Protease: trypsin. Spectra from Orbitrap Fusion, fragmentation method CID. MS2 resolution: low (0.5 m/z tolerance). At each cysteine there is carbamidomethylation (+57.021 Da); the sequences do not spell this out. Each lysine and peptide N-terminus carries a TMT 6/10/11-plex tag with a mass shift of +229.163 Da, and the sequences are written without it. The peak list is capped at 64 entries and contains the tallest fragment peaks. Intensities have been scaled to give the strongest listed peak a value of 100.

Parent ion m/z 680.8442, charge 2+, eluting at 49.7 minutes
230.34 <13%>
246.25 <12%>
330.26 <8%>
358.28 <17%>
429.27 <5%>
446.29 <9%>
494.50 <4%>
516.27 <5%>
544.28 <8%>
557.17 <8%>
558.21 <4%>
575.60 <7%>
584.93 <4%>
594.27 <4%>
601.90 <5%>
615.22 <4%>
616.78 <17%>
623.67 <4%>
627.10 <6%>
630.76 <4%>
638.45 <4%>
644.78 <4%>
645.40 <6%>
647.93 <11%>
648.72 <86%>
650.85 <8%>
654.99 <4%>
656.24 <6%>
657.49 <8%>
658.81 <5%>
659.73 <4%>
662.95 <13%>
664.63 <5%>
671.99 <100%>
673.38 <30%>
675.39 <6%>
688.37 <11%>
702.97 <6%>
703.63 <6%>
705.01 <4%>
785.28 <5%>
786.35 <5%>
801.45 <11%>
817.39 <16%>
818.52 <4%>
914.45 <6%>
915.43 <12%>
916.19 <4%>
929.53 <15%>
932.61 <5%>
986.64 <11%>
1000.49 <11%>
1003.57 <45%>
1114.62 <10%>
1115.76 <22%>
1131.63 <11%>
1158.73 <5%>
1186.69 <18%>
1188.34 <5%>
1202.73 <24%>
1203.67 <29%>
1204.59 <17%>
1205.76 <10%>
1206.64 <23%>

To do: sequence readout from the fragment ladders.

A neutral mass of 1359.674 Da follows from the precursor at m/z 680.8442 with charge 2+.

y series from the C-terminal end, starting value H2O + H+ (19.018):
y ion 688.37: +669.35 = a gap of unknown composition
y ion 817.39: +129.02 = E
y ion 1003.57: +186.18 = W
Interval from the last y ion to the full peptide (MH+): 357.11 = Q with the terminal +229.16

b-ion ladder, read starting at the N-terminus, from a single proton (1.007):
b1 358.28: +357.27 = Q with the terminal +229.16
b2 544.28: +186.00 = W
b3 673.38: +129.10 = E
b4 801.45: +128.07 = Q
b5 929.53: +128.08 = Q
b6 1000.49: +70.96 = A
b ion 1186.69: +186.20 = a gap that could be W, or A + D, or E + G, or S + V
Going from the last b ion to the whole peptide (MH+ minus water): 155.98 = R

The steps fix QWEQQA<gap 186.20>R, where a mass stands for residues that they leave open.

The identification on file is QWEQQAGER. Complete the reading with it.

The gap of 186.20 is GE, calculated 186.064.
Whole peptide: calculated 1359.673 Da, measured 1359.674.

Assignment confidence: 99%
Identified fragments: 330.26: a1; 358.28: b1; 516.27: a2; 544.28: b2; 645.40: a3; 656.24: b3-17; 671.99: prec-18^2; 673.38: b3; 688.37: y6; 801.45: b4; 817.39: y7; 818.52: y7 13C; 929.53: b5; 1000.49: b6; 1003.57: y8; 1186.69: b8